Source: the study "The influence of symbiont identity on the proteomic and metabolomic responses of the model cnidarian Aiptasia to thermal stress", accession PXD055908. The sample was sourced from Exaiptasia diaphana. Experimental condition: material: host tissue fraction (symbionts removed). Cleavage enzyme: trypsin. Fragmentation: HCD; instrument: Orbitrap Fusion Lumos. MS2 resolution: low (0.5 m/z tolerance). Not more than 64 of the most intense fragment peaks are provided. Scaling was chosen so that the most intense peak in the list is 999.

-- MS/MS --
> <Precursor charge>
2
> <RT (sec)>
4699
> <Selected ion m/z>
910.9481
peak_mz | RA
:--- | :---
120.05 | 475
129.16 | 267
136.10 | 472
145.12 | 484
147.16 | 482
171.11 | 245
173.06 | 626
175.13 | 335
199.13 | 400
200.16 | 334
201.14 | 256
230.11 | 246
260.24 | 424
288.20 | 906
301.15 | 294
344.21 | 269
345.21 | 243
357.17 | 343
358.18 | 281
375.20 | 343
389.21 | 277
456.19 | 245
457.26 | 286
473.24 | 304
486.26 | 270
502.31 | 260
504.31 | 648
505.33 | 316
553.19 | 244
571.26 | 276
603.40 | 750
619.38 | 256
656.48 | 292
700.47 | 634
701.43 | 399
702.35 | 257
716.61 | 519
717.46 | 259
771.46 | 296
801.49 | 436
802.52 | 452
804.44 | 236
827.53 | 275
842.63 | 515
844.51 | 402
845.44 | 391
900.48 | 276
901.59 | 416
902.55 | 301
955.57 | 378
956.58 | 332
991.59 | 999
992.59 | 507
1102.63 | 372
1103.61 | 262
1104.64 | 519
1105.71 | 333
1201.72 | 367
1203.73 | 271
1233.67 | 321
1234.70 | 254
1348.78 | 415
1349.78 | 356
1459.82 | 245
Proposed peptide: TADNADELFQIVEDLK
Conf.: 99%
Molecular formula: C79H125N19O30
Mass error: -1.3 ppm
Share of listed intensity explained: 49%
Cleavages seen: 13 of 15
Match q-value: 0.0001
Neutral mass: 1819.882 Da
What each peak is:
120.05 Imm-F
129.16 y1-H2O
145.12 a2
147.16 y1
173.06 b2
260.24 y2
288.20 b3
375.20 y3
456.19 b5-NH3
473.24 b5
486.26 y4-H2O
504.31 y4
553.19 y9++
571.26 b6-NH3
603.40 y5
716.61 y6
717.46 y6 13C
827.53 y7-NH3
844.51 y7
991.59 y8
992.59 y8 13C
1104.64 y9
1105.71 y9 13C
1233.67 y10
1234.70 y10 13C
1348.78 y11
1349.78 y11 13C